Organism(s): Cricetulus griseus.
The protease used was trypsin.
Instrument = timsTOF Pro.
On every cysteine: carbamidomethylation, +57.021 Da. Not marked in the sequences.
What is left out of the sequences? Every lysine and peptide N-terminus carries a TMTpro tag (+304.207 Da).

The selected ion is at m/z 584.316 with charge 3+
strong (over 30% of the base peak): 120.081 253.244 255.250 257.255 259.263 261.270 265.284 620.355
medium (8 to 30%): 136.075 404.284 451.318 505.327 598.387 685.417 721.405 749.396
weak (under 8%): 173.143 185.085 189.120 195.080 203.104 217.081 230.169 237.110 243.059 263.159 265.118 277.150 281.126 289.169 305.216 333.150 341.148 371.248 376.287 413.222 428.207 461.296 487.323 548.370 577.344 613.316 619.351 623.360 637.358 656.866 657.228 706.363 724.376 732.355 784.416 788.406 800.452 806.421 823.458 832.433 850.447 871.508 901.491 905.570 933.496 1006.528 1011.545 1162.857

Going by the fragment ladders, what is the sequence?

The precursor has m/z 584.316 and charge 3+, which gives a neutral mass of 1749.926 Da.

The y series goes from the C-terminus, and its starting value is water plus a proton (19.018):
y1 451.318: +432.300 = K(+304.21)
y2 598.387: +147.069 = F
y3 685.417: +87.030 = S
y4 800.452: +115.035 = D
y5 901.491: +101.039 = T
End of the y ladder to MH+: 849.44 = a gap that this step does not resolve

b-ion ladder, read starting at the N-terminus, from a single proton (1.007):
b1 404.284: +403.277 = V with the terminal +304.21
b2 505.327: +101.043 = T
b3 620.355: +115.028 = D
b4 749.396: +129.041 = E
b5 850.447: +101.051 = T

VTDETTDSFK, calculated mass 1749.928 Da, is the peptide that was matched.

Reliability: very high, 99%
Annotation: imm. F = 120.081, a1 = 376.287, b1 = 404.284, y1 = 451.318, b2-H2O = 487.323, b2 = 505.327, y2 = 598.387, b3 = 620.355, y3 = 685.417, a4 = 721.405, b4 = 749.396, y4 = 800.452, b5-H2O = 832.433, b5 = 850.447, y5 = 901.491